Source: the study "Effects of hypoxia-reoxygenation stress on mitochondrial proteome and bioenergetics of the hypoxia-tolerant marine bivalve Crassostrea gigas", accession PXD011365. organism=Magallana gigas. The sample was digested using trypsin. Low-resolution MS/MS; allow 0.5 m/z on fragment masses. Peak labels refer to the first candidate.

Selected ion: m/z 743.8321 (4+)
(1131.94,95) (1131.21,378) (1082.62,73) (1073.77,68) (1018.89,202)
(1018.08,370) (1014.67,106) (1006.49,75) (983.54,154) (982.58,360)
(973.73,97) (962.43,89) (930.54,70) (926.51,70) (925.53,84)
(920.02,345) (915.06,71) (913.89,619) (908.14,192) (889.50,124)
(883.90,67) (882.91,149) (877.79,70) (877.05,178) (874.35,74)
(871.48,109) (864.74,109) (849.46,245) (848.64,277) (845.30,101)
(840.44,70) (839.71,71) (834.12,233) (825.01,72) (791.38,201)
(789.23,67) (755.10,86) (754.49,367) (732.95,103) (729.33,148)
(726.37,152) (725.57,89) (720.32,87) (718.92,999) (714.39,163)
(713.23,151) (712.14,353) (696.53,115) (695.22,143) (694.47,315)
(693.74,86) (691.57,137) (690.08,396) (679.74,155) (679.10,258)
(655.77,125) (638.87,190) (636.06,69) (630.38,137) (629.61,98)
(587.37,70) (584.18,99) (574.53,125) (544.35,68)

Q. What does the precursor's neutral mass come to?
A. The value is 2971.299 Da, the product of (m/z − 1.00728) and 4.

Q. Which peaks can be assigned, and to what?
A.
ion	m/z
b5	584.18
y11^2	638.87
b6	712.14
b6 13C	713.23
y20^3	754.49
y14^2	825.01
b15^2	848.64
y15^2	889.50
y8	962.43
y17^2	982.58
y18^2	1018.08
y19^2	1082.62
y20^2	1131.21

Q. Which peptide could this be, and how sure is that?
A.
#1 TPQEQQPEAGEEEKDEGKNENLEESK (prob. 90%)

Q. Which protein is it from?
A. 5'-AMP-activated protein kinase subunit beta-1 (CGI_10016569, K1R5W2), residues 370 to 395.

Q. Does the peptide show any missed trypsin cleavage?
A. Missed after K14 and K18; count 2.